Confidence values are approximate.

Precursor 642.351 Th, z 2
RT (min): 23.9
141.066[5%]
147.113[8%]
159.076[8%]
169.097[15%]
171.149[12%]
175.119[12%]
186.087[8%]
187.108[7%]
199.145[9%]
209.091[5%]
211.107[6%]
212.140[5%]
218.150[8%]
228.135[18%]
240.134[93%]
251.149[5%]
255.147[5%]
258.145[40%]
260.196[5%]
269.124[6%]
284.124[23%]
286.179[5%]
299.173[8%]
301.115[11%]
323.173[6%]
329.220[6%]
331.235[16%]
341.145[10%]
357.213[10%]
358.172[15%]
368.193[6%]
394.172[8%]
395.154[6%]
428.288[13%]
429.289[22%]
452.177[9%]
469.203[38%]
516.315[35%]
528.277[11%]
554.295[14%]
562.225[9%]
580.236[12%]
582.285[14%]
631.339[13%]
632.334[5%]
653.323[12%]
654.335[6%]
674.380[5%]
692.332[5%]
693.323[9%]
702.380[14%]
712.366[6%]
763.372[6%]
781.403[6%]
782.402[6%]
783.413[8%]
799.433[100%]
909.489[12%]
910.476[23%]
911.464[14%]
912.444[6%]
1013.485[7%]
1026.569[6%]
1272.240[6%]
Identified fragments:
y1 +K	147.113
y2 +A	218.150
y3 +L	331.235
y5 +GQ	516.315
y6 +D	631.339
y7 +A	702.380
y8 +P	799.433
y10 +VQ	1026.569
b2 +AS	159.076
b3 +V	258.145
b4 +V	357.213
y8-NH3	782.402
y9-H2O	909.489
b2-H2O	141.066
b3-H2O	240.134
a4	329.220
PA internal	169.097
VV-CO internal	171.149
GQ internal	186.087
SV internal	187.108
VV internal	199.145
VQ internal	228.135
PAD internal	284.124
GQL internal	299.173
DGQ internal	301.115
PADG internal	341.145
PADGQ internal	469.203
PADGQL internal	582.285
Proposed peptide: ASVVQPADGQLAK, probability 99%
PTMs: none; Chemical formula: C55H94N16O19; Calculated mass: 1282.6881 Da; Cleavages seen: 10 of 12; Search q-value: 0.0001

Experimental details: Derived from Madurella mycetomatis. Sample details: strain: MM55; material: mycelia; treatment: iron limitation; time: 7 days; medium: iron-deplete yeast nitrogen base with glucose and glutamine, pH 6.5; extract: SDS lysate, FASP tryptic digest. Cleaved with trypsin. Mass spectrometer: Q Exactive. Fragmentation method: HCD.